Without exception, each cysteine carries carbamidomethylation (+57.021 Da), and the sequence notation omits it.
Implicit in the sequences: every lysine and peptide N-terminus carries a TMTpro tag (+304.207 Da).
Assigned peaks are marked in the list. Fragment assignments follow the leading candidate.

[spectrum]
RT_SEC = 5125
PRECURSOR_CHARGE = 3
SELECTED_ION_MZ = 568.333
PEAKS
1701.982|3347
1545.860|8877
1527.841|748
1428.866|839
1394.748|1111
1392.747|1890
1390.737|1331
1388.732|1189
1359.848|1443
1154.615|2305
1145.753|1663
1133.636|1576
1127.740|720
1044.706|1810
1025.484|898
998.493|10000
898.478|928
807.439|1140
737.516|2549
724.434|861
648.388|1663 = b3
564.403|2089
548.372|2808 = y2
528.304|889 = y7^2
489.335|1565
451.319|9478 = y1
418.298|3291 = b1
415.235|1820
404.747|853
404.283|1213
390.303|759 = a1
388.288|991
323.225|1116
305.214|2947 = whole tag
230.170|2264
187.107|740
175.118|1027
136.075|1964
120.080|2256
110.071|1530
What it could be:
1) LTELGTVDPK with a sodium ion in place of a proton (+21.982 Da); the site is not settled (low, 40%)
2) something unlisted (low, 60%)
Precursor neutral mass: 1701.977 Da

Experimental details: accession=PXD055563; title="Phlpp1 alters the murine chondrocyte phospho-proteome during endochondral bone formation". Organism: Mus musculus. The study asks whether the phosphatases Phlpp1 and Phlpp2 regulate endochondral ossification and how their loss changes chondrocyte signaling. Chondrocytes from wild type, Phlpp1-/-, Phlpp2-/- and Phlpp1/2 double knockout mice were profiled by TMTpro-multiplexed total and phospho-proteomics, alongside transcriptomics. The digest was prepared with trypsin. The mass spectrometer used for acquisition was Orbitrap Fusion Lumos.